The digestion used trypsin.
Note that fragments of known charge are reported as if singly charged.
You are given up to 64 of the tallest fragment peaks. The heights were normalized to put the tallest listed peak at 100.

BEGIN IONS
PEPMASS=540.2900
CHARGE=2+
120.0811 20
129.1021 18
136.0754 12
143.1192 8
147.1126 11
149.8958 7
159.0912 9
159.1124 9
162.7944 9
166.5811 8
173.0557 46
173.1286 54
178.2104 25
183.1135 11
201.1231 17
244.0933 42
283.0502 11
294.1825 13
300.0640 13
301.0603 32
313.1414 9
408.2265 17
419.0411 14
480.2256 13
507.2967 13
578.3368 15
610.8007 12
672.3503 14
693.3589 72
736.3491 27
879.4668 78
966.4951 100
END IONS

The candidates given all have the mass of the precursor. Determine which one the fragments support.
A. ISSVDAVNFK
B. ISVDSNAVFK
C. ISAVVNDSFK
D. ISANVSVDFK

ISSVDAVNFK, candidate A. Compare the matched b and y ions: 10 for A, 6 for B, 5 for C and 5 for D.

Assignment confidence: firm, 99%
Ions assigned:
m/z 120.0811: F immonium
m/z 129.1021: y1-18
m/z 147.1126: y1
m/z 173.1286: a2
m/z 183.1135: b2-18
m/z 201.1231: b2
m/z 294.1825: y2
m/z 408.2265: y3
m/z 507.2967: y4
m/z 578.3368: y5
m/z 672.3503: b7
m/z 693.3589: y6
m/z 879.4668: y8
m/z 966.4951: y9